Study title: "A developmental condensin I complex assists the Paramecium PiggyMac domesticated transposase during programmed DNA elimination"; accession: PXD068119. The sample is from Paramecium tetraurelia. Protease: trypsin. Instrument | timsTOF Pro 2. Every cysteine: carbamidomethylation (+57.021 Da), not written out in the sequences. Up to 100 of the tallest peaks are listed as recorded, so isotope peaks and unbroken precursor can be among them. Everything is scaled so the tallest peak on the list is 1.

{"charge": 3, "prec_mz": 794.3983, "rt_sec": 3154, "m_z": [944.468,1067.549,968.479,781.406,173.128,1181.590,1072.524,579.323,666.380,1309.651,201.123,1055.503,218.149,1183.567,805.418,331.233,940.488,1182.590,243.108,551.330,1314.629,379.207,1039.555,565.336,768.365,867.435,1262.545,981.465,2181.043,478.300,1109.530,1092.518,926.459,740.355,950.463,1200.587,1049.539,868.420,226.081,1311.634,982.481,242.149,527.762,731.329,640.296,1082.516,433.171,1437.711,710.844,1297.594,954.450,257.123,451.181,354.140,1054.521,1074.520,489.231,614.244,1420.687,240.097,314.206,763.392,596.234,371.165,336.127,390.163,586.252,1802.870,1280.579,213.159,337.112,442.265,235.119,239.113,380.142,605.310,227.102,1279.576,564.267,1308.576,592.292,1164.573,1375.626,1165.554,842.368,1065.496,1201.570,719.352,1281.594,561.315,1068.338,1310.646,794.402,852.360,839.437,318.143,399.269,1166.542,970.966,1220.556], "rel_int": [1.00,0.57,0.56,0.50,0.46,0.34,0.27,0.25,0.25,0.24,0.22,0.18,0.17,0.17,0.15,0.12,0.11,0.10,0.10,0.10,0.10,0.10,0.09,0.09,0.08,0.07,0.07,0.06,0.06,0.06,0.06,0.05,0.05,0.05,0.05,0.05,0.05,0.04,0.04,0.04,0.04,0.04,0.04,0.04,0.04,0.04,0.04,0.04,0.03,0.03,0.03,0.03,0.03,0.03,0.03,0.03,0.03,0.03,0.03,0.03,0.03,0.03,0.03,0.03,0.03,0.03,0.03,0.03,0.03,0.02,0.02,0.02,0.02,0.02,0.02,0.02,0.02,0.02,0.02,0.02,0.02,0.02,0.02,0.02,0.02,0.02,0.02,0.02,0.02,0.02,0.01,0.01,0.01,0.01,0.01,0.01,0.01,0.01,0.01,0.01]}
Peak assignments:
944.468 → y8
1067.549 → b9
968.479 → b8
781.406 → y7
173.128 → a2
1181.590 → b10
1072.524 → y9
579.323 → b5
666.380 → y6
1309.651 → b11
201.123 → b2
1055.503 → y9-17
218.149 → y2
1183.567 → y10-17
805.418 → b7
331.233 → y3
940.488 → a8
1182.590 → b10 isotope
243.108 → internal NQ
551.330 → a5
1314.629 → y11
379.207 → internal LQH
1039.555 → a9
565.336 → y5
2181.043 → y18
478.300 → y4
1109.530 → b19-17^2
926.459 → y8-18
950.463 → b8-18
1200.587 → y10
1049.539 → b9-18
242.149 → internal LQ
527.762 → y9-18^2
731.329 → internal PEYVNQ
1082.516 → b18^2
1437.711 → b12
710.844 → b12-17^2
1297.594 → y11-17
257.123 → internal QQ
451.181 → internal DTSF
1054.521 → y9-18
489.231 → internal PEYV
1420.687 → b12-17
314.206 → b3
763.392 → y7-18
371.165 → internal NQQ
390.163 → internal PEY
213.159 → internal VL
442.265 → b4
235.119 → internal HP
380.142 → internal YDT
227.102 → internal PE
1164.573 → b10-17
719.352 → b12^2
561.315 → b5-18
1310.646 → b11 isotope
First choice: TVLQHPEYVNQQYDTSFIAK
Confidence: high, 99%
PTMs: none
Theoretical neutral mass: 2380.1699 Da
Precursor error: +1.3 ppm
Matched intensity: 85%
Source protein: Uncharacterized protein (GSPATT00001876001, A0D718)
Protein positions: 427-446
Protein's organism: Paramecium tetraurelia